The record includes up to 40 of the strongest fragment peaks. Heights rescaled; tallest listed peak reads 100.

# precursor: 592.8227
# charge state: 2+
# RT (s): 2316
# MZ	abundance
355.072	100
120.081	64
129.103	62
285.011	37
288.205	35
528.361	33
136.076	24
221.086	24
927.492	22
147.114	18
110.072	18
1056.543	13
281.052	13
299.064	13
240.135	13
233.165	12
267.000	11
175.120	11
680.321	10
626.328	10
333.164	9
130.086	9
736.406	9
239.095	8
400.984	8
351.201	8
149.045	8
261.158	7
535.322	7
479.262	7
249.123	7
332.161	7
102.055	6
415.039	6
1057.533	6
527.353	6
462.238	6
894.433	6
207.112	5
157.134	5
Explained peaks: 102.055 (imm(E)) | 120.081 (imm(F)) | 129.103 (y1-H2O) | 130.086 (y1-NH3) | 147.114 (y1) | 240.135 (b2-H2O) | 351.201 (y3) | 462.238 (y4-NH3) | 479.262 (y4) | 626.328 (y5) | 927.492 (y8) | 1056.543 (y9)
Call: KETSLFQGFK (99%)
Modifications: none
Error: +6.0 ppm
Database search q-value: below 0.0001
Species: Saccharomyces cerevisiae
Order not shown by the fragments: T3-L5, G8-F9

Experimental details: The sample analysed here came from Saccharomyces cerevisiae. Recorded for this sample: material: mitochondria; genotype: fmp40 deletion; method: Orbitrap Exploris 480, DDA positive mode. enzyme=trypsin. Note that fragmentation was by HCD.